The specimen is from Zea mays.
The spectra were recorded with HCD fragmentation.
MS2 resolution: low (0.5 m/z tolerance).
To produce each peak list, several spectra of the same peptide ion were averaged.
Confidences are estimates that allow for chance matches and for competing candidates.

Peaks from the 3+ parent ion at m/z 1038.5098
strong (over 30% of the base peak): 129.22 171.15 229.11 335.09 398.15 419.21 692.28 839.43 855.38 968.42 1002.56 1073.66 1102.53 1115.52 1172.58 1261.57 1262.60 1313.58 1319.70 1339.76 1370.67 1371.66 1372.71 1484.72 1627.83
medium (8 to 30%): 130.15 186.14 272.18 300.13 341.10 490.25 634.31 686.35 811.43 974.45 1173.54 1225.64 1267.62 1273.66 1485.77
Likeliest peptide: NVSRPWVYVC[Carbamidomethyl]GPTINPTGFLYSDSDIR
Assignment confidence: high, 99%
Next best: none close
Modifications: carbamidomethylation on C10
Molecular formula: C140H209N37O42S
Share of listed intensity explained: 57%
Bond coverage: 13 of 26
From protein: Methionine S-methyltransferase (MMT1, Q8W519)
Taxon: Zea mays
Order not shown by the fragments: N1-R4, P5-V7, V9-C10, G11-I14, S22-D23, S24-R27
Peak annotations: 186.14 (a2) | 229.11 (b4²⁺) | 490.25 (y4) | 692.28 (y6) | 811.43 (a7) | 839.43 (b7) | 855.38 (y7) | 968.42 (y8) | 974.45 (a8) | 1002.56 (b8) | 1073.66 (b19²⁺) | 1115.52 (y9) | 1172.58 (y10) | 1173.54 (y10 13C) | 1261.57 (b10) | 1262.60 (b10 13C) | 1273.66 (y11) | 1370.67 (y12) | 1371.66 (y12 13C) | 1484.72 (y13) | 1485.77 (y13 13C)